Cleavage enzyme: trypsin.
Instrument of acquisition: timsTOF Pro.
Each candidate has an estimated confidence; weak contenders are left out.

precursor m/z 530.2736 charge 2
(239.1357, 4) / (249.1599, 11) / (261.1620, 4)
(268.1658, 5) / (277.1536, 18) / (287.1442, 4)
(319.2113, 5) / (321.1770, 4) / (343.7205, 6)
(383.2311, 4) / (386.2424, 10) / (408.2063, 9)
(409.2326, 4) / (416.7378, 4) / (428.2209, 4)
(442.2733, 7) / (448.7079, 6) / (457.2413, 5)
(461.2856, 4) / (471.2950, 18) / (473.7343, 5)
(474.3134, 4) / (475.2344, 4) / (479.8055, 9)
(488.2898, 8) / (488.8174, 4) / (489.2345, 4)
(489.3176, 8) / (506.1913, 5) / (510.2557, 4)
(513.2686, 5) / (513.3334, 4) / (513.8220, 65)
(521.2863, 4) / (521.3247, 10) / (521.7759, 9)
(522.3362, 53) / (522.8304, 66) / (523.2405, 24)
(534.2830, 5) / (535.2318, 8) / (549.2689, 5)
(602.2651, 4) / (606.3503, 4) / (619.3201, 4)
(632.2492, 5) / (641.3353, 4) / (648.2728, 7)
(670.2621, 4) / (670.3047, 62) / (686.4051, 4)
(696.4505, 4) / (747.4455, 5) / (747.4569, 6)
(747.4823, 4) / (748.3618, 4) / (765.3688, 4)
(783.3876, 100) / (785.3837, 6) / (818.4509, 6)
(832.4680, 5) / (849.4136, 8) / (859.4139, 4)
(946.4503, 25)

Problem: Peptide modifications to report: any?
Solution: Modifications to report: none.

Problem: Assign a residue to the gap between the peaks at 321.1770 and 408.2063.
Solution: The peaks are 87.0293 apart, matching serine (S) with residue mass 87.0320.

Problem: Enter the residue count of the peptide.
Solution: Number of residues: 9.

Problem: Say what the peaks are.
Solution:
321.1770,y3
408.2063,y4
523.2405,y5
670.3047,y6
783.3876,y7
946.4503,y8
473.7343,y8^2+
277.1536,b2
765.3688,y7-18
249.1599,a2

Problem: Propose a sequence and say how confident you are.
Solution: LYLFDSSSK
Assignment confidence: confident

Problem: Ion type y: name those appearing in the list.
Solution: y3, y4, y5, y6, y7 and y8.

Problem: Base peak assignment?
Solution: The peak at m/z 783.3876 belongs to y7, i.e. the last 7 residues (LFDSSSK), charge 1+.

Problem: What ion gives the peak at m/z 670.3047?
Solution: The signal at m/z 670.3047 is annotated y6: the last 6 residues (FDSSSK), charge 1+.